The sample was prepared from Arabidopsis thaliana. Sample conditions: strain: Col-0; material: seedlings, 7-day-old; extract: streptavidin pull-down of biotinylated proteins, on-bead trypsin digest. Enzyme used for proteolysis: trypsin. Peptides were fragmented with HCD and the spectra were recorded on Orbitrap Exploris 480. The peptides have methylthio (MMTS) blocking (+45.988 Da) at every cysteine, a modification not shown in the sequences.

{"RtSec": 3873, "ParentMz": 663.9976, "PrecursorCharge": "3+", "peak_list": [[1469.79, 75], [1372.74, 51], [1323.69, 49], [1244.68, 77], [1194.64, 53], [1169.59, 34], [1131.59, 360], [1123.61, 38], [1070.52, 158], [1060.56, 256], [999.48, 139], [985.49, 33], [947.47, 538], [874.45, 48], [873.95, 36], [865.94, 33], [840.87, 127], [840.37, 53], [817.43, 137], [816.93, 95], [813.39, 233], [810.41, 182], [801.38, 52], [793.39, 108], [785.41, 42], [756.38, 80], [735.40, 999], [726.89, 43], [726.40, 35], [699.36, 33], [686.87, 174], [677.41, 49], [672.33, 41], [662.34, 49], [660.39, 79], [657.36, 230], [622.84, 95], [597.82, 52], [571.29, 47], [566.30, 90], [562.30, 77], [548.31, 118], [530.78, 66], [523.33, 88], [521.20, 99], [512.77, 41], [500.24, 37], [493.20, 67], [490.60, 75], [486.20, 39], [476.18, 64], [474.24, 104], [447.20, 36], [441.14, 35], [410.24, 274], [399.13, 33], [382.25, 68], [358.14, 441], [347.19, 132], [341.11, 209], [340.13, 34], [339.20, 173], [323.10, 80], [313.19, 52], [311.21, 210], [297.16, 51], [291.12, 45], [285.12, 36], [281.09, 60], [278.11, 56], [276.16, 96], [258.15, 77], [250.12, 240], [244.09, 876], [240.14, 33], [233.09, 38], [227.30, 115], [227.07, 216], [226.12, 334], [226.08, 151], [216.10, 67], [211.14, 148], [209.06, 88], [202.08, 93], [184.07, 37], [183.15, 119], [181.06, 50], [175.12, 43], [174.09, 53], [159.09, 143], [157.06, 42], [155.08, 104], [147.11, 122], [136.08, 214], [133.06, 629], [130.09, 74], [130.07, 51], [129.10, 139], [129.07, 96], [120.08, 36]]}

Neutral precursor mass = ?
Evaluating 3 × (m/z − 1.00728) gives 1988.971 Da.

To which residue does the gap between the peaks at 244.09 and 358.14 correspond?
Gap 114.05: asparagine (N), residue mass 114.04.

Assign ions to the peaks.
147.11 is y1+ +K, 276.16 is y2+ +E, 347.19 is y3+ +A, 657.36 is y6+ +PNV, 810.41 is y7+ +H(+15.99), 947.47 is y8+ +H, 474.24 is y8++, 1060.56 is y9+ +I, 530.78 is y9++, 1131.59 is y10+ +A, 566.30 is y10++, 1244.68 is y11+ +I, 622.84 is y11++, 1372.74 is y13+ +GA, 686.87 is y13++, 1469.79 is y14+ +P, 735.40 is y14++, 816.93 is y15++ +Y, 873.95 is y16++ +N, 244.09 is b2+ +DQ, 358.14 is b3+ +N, 521.20 is b4+ +Y, 129.10 is y1-H2O+, 130.09 is y1-NH3+, 258.15 is y2-H2O+, 793.39 is y7-NH3+, 726.40 is y14-H2O++, 226.08 is b2-H2O+, 227.07 is b2-NH3+, 340.13 is b3-H2O+, 341.11 is b3-NH3+, 813.39 is b15-H2O++, 216.10 is a2+, 493.20 is a4+, 129.07 is internal-GA, 155.08 is internal-PG, 226.12 is internal-PGA, 250.12 is internal-NY-CO, 278.11 is internal-NY, 291.12 is internal-HH(+15.99), 313.19 is internal-GAIA, 339.20 is internal-PGAI, 410.24 is internal-PGAIA, 523.33 is internal-PGAIAI, 136.08 is imm. Y, 726.89 is y14-H2O++ iso1, 817.43 is y15++ iso1, 874.45 is y16++ iso1

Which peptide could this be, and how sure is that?
DQNYPGAIAIHH(+15.99)PNVAEK
How sure: 90%

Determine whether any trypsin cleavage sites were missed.
There are none.